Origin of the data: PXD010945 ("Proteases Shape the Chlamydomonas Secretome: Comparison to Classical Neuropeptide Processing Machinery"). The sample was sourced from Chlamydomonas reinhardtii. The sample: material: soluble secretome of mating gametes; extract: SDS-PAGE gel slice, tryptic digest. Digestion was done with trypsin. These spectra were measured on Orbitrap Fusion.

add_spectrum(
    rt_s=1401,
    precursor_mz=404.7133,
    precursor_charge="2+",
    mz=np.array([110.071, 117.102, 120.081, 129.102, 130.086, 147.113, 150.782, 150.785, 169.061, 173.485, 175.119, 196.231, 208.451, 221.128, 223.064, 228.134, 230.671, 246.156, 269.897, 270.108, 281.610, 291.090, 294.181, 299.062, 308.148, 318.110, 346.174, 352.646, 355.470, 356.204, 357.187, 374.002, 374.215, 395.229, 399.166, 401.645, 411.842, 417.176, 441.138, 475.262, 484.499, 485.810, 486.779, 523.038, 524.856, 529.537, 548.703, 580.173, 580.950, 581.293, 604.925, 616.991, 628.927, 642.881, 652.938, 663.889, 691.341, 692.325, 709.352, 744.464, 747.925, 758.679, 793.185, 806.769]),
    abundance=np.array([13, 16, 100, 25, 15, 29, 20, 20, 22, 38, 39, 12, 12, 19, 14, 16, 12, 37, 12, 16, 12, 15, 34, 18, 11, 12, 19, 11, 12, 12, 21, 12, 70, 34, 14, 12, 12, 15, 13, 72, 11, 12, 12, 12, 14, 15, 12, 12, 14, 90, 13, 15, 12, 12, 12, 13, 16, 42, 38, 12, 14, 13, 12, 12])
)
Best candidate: VQGETFK (confidence 0.99)
Modified residues: none | Calculated monoisotopic mass: 807.4127 Da | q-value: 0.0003 | From protein: PDZ domain-containing protein (CHLRE_03g144064v5, A0A2K3DV29) | Location: 128-134 | Organism: Chlamydomonas reinhardtii | Stretches of unproven order: G3-E4
Ion assignments: 147.113 is y1 | 294.181 is y2 | 395.229 is y3 | 581.293 is y5 | 709.352 is y6 | 228.134 is b2 | 129.102 is y1-H2O | 130.086 is y1-NH3 | 691.341 is y6-H2O | 692.325 is y6-NH3 | 346.174 is y6-H2O(2+) | 120.081 is immonium F